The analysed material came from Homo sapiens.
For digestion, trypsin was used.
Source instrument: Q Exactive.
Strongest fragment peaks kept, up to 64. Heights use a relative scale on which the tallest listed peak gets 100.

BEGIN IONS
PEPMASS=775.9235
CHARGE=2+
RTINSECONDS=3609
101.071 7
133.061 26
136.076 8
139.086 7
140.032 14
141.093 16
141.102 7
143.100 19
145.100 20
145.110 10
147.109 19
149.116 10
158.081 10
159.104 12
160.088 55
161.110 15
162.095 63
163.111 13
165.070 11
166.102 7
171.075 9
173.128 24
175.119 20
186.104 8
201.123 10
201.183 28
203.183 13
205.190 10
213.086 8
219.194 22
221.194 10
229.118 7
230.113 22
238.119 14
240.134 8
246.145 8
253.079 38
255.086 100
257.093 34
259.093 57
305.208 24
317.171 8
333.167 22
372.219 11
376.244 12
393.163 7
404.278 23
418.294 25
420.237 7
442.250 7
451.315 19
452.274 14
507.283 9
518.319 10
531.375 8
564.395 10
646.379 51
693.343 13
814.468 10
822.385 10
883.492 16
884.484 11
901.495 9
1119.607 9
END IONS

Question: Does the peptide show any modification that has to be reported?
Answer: Yes. Modification entry: an iTRAQ 8-plex tag on the N-terminus.

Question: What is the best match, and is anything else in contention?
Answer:
#1 [iTRAQ8plex]-VNQPASFAVSLN [99%]

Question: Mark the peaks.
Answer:
m/z 101.07: imm. Q
m/z 133.06: y1
m/z 229.12: y2-NH3
m/z 246.15: y2
m/z 305.21: intact tag
m/z 404.28: b1
m/z 518.32: b2
m/z 646.38: b3
m/z 814.47: b5
m/z 883.49: b6-H2O
m/z 884.48: b6-NH3
m/z 901.50: b6
m/z 1119.61: b8

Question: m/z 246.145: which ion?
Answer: m/z 246.145 is identified as y2, representing the last 2 residues (LN), charge 1+.

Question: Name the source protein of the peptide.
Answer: Filamin-A (FLNA, P21333), residues 2347 to 2358.

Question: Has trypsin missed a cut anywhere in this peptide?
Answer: Count: 0.

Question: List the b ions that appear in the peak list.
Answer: b1, b2, b3, b5, b6 and b8.